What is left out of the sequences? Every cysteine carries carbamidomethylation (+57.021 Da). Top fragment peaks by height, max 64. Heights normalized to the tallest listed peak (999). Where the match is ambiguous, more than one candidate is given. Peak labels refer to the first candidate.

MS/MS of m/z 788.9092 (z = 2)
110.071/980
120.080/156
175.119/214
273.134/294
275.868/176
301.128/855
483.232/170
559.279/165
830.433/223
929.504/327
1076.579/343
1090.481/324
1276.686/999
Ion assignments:
175.119: y1 +R
559.279: y5
830.433: y8 +ASI
929.504: y9 +V
1076.579: y10 +F
1276.686: y12 +TV
301.128: b2 +HY
483.232: b4-H2O
273.134: a2
110.071: imm. H
120.080: imm. F
Call: HYTVFVASIPESAR [90%]
Theoretical neutral mass: 1575.8045 Da
Mass error: -0.4 ppm
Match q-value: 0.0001
Precursor neutral mass: 1575.804 Da
Order not fixed by the main ion series: H1-Y2, T3-V4, A7-I9, P10-A13

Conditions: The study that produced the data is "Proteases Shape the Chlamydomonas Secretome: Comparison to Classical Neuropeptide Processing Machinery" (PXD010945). The biological source of the sample is Chlamydomonas reinhardtii. Sample details: material: soluble secretome of mating gametes; extract: SDS-PAGE gel slice, tryptic digest. Protease for the digest: trypsin. Instrument for these spectra: Orbitrap Fusion.